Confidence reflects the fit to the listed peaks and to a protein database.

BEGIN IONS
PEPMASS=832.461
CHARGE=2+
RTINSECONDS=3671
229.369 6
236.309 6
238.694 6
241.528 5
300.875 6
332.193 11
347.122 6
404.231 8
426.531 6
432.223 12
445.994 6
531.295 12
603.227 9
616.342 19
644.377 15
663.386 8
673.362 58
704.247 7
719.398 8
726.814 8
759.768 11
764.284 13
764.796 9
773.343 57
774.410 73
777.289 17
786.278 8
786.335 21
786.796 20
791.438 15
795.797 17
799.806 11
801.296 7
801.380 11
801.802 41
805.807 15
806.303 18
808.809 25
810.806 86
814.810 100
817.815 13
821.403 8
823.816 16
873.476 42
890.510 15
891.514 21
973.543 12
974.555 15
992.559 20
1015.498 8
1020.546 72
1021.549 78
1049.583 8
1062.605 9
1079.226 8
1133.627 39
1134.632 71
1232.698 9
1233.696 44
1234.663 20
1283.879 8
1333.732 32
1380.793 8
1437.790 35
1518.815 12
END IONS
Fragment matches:
  332.193 y3 +GQK
  616.342 y6 +GQV
  673.362 y7 +G
  774.410 y8 +T
  873.476 y9 +V
  1020.546 y10 +F
  1133.627 y11 +I
  1232.698 y12 +V
  432.223 b4
  531.295 b5 +V
  644.377 b6 +I
  791.438 b7 +F
  890.510 b8 +V
  973.543 b9-H2O
  404.231 a4
  1021.549 y10 M+1
Potential peptides:
1. VQGFVIFVTGGQVGQK (secure)
PTMs: none
Calculated monoisotopic mass: 1662.9093 Da
Explained intensity: 35%
Backbone bonds with an ion: 8 of 15
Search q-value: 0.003
From protein: Deoxyribonuclease/rho motif related TRAM protein (NVIE_026250, A0A060HK34)
Protein positions: 43-58
Observed mass: 1662.907 Da
Order not fixed by the main ion series: V1-F4, G11-V13, G14-K16

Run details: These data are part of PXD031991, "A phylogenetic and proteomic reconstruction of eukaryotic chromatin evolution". Experimental condition: organism: Acanthamoeba castellanii; extract: acid-extracted histones. Digestion protease: trypsin. Fragmentation: CID; instrument: Orbitrap Fusion Lumos.